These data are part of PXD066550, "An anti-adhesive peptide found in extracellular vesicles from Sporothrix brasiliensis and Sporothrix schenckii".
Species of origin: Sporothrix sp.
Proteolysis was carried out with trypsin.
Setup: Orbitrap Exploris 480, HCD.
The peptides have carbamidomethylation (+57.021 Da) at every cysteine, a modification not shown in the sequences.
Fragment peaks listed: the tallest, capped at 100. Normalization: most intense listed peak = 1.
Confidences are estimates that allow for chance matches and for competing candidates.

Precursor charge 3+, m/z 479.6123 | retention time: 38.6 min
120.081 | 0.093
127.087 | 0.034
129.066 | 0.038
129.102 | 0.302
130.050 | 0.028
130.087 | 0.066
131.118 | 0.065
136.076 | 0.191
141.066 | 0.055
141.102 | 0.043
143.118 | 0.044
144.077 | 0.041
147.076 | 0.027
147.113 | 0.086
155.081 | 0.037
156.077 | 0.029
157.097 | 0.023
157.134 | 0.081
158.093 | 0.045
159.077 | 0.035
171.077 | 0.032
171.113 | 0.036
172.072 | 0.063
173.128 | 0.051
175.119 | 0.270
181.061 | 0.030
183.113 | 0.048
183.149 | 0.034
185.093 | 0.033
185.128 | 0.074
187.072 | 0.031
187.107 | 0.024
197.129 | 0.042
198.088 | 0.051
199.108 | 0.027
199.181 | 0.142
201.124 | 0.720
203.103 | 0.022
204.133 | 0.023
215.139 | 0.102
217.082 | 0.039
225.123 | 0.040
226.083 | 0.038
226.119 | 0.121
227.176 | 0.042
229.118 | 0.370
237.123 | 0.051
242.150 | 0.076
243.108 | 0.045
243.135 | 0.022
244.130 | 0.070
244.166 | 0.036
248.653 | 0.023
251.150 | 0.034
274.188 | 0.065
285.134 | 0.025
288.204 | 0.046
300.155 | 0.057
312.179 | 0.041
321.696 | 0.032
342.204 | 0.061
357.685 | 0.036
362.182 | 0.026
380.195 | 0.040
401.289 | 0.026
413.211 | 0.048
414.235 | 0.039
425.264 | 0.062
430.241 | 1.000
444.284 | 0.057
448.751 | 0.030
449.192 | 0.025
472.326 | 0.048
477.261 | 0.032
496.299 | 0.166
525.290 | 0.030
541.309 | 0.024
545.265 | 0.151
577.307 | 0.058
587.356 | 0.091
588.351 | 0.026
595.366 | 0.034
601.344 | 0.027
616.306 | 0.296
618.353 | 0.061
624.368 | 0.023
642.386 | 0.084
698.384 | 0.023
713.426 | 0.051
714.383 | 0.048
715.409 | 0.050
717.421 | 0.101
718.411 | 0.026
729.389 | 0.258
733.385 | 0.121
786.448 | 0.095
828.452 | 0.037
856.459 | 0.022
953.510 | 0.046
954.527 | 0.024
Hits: {"ELLKPSSSVALHR": "very likely, 90%"}
Share of listed intensity explained: 12%; Bond coverage: 9 of 12; Measured neutral mass: 1435.815 Da; Residues whose order the peaks leave open: E1-L2
Peak labels: 158.093 [y1-NH3]; 175.119 [y1]; 215.139 [a2]; 225.123 [b2-H2O]; 243.135 [b2]; 248.653 [y4(2+)]; 312.179 [y2]; 425.264 [y3]; 477.261 [y9(2+)]; 496.299 [y4]; 541.309 [y10(2+)]; 595.366 [y5]; 856.459 [y8]; 953.510 [y9]